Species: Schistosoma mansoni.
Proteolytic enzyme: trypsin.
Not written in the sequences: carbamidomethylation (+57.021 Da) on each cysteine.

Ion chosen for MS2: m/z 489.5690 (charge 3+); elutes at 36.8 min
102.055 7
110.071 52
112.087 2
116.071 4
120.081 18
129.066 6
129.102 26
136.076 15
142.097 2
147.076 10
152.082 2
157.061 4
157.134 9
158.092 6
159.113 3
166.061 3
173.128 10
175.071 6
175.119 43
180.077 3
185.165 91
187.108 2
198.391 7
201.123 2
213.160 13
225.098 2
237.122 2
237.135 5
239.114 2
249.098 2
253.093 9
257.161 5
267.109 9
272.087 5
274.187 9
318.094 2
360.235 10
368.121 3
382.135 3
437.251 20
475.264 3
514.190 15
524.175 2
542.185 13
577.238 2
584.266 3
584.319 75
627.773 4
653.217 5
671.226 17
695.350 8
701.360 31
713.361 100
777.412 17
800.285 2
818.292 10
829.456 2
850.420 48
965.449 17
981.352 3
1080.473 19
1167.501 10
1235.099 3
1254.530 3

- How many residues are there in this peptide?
  12 residues in total.

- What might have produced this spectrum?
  {"LVSSDDHEFYVR": "near certain"}

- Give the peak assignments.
  102.06 = immonium E; 110.07 = immonium H; 112.09 = immonium R-NH3; 120.08 = immonium F; 136.08 = immonium Y; 147.08 = int(SS-CO); 157.06 = int(SS-H2O); 158.09 = y1-NH3; 159.11 = int(VS-CO); 175.07 = int(SS); 175.12 = y1; 185.17 = a2; 187.11 = int(VS); 213.16 = b2; 225.10 = int(DH-CO); 239.11 = int(HE-CO); 249.10 = int(HE-H2O); 253.09 = int(DH); 257.16 = y2-NH3; 267.11 = int(HE); 274.19 = y2; 318.09 = int(SDD); 368.12 = int(DDH); 382.14 = int(DHE); 437.25 = y3; 577.24 = int(HEFY); 584.32 = y4; 627.77 = y10²⁺; 695.35 = y5-H2O; 713.36 = y5; 850.42 = y6; 965.45 = y7; 1080.47 = y8; 1167.50 = y9; 1254.53 = y10
Likely interfering peptide: ALVHEYFTYKPEDGKR/4 at m/z 489.00, with 360.24 = y3; 475.26 = y4; 701.36 = y6; 829.46 = y7